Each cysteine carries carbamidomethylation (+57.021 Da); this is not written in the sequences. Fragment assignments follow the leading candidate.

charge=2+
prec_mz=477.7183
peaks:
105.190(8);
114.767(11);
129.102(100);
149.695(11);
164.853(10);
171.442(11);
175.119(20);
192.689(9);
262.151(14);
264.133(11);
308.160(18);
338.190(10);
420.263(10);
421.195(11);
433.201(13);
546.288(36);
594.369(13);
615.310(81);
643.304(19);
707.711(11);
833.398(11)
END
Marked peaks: 175.119: y1 | 433.201: y3 | 546.288: y4
Ranked matches:
* LNT(+79.97)LEER [very strong, 98%]
Calculated mass: 953.4219 Da
Protein's organism: Homo sapiens
Neutral mass: 953.422 Da
Order not fixed by the main ion series: L1-T3

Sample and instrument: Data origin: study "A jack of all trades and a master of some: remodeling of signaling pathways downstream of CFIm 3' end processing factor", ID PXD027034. Sample from Homo sapiens. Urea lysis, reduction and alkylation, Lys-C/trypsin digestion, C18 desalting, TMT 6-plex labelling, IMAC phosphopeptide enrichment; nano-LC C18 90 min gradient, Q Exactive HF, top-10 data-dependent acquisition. Sample conditions: material: cultured cells (cell line). The spectra were recorded on Q Exactive HF.